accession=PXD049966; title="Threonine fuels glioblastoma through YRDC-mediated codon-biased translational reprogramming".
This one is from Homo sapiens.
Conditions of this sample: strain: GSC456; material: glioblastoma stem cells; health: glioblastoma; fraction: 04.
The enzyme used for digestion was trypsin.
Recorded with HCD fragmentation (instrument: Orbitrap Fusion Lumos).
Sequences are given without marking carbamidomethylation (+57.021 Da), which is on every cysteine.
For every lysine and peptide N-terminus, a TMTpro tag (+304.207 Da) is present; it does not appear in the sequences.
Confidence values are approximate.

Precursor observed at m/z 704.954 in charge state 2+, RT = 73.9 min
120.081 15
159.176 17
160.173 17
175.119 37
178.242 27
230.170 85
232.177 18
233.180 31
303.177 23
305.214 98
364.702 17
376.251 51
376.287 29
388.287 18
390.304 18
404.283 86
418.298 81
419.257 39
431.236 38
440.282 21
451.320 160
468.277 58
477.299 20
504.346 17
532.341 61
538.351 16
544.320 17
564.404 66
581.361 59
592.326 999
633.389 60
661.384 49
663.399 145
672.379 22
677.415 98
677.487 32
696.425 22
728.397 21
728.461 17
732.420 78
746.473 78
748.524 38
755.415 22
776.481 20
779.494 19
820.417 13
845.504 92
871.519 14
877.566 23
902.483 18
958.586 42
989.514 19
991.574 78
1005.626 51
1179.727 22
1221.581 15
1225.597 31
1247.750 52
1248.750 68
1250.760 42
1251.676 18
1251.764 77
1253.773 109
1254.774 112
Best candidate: VQEAILK
Probability correct: 99%
Mods: only the fixed ones
Calculated monoisotopic mass: 1407.8946 Da
Explained intensity: 25%
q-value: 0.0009
From protein: Zinc finger and BTB domain-containing protein 14 (ZBTB14, O43829)
Residues: 197-203
Species: Homo sapiens
Residues whose order the peaks leave open: none
Labelled peaks: cleaved tag at 305.214, a1+ at 376.287, b1+ at 404.283, y1+ at 451.320, a2+ at 504.346, b2+ at 532.341, y2+ at 564.404, a3+ at 633.389, b3+ at 661.384, y3+ at 677.487, b4+ at 732.420, y4+ at 748.524, b5+ at 845.504, y5+ at 877.566, b6+ at 958.586, y6+ at 1005.626